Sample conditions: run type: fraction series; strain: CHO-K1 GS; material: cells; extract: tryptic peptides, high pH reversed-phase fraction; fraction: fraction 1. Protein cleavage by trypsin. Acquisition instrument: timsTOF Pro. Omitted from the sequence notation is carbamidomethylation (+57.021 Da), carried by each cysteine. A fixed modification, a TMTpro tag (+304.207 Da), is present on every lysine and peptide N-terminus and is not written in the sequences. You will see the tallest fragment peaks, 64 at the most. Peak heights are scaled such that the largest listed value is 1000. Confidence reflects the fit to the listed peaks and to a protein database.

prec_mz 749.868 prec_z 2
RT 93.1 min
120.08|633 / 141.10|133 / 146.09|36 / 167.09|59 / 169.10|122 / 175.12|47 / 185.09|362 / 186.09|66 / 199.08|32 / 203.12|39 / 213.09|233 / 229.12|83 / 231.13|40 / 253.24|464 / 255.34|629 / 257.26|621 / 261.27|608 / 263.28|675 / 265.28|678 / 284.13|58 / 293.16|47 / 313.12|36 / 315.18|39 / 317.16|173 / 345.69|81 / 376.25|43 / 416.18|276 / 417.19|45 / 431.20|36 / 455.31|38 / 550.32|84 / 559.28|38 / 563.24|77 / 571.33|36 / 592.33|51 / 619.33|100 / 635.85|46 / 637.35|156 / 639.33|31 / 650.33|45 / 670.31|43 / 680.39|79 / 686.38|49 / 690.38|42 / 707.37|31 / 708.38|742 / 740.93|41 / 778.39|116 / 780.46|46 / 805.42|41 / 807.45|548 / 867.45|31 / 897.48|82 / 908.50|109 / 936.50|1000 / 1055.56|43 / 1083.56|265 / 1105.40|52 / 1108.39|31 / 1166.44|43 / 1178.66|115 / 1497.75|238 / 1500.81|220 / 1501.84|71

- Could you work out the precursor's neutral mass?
  Take the m/z, subtract 1.00728, multiply what remains by 2, and you get 1497.721 Da.

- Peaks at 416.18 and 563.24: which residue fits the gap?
  The match is phenylalanine (F): gap 147.06, residue mass 147.07.

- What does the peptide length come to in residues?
  Residue count: 12.

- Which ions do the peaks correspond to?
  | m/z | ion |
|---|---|
| 416.18 | y4 |
| 563.24 | y5 +F |
| 376.25 | b1 +A |
| 550.32 | b3 +SS |
| 637.35 | b4 +S |
| 708.38 | b5 +A |
| 807.45 | b6 +V |
| 936.50 | b7 +E |
| 1083.56 | b8 +F |
| 619.33 | b4-H2O |
| 690.38 | b5-H2O |
| 680.39 | a5 |
| 908.50 | a7 |
| 284.13 | PDA internal |
| 431.20 | FPDA internal |
| 120.08 | F immonium |

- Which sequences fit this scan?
  ASSSAVEFPDAN (0.99)

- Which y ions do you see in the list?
  y4 and y5.

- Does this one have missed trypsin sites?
  None present.

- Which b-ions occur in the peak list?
  b1, b3, b4, b5, b6, b7 and b8.